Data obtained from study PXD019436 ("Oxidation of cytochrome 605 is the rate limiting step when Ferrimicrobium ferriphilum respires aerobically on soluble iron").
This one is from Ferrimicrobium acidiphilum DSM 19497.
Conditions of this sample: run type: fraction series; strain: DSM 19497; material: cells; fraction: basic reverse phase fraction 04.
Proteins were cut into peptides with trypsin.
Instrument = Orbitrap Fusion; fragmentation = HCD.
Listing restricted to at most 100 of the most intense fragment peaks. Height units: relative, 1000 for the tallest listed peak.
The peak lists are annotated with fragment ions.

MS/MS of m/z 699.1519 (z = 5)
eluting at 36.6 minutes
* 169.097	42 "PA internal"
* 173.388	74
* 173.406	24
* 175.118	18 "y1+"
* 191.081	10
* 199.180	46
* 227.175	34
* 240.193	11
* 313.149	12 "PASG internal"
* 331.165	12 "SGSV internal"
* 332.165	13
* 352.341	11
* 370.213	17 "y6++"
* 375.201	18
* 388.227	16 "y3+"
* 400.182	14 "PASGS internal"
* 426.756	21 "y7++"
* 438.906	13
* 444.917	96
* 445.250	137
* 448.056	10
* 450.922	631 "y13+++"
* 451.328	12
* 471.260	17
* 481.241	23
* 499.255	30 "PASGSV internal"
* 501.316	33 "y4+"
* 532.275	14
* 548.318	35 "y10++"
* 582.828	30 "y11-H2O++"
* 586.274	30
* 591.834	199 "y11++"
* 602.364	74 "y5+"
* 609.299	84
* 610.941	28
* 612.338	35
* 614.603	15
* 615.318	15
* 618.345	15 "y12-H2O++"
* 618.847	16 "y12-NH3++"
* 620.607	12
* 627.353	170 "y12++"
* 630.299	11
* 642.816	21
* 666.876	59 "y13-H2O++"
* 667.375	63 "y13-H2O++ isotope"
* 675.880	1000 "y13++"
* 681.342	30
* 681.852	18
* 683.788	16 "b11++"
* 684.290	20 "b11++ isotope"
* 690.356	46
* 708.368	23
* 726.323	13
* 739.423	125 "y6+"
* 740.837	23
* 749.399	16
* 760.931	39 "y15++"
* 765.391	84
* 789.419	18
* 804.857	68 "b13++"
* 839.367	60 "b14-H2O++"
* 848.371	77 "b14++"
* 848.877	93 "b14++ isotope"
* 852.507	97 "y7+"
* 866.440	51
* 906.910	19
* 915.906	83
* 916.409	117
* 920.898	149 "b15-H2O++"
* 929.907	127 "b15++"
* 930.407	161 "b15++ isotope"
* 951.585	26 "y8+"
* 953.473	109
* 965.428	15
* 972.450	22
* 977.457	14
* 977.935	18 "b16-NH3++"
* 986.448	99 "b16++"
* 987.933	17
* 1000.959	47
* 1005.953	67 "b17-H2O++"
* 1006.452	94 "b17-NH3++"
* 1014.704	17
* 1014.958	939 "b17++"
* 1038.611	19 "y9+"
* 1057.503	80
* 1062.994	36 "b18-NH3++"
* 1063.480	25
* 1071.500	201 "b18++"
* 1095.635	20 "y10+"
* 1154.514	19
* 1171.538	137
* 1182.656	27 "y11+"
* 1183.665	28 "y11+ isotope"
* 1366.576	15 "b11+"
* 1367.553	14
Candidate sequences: {"VGTFC(+57.02)FNHHEHLESYLGIPASGSVIHTLNVR": "firm, 99%"}
Modified residues: carbamidomethylation on C5 | Theoretical neutral mass: 3490.7204 Da | Precursor error: +0.8 ppm | Protein: Long-chain-fatty-acid--CoA ligase (FEAC_23600, A0A0D8FRX7) | Organism: Ferrimicrobium acidiphilum | Residues the ladder does not order: V1-H11, L12-E13, N29-V30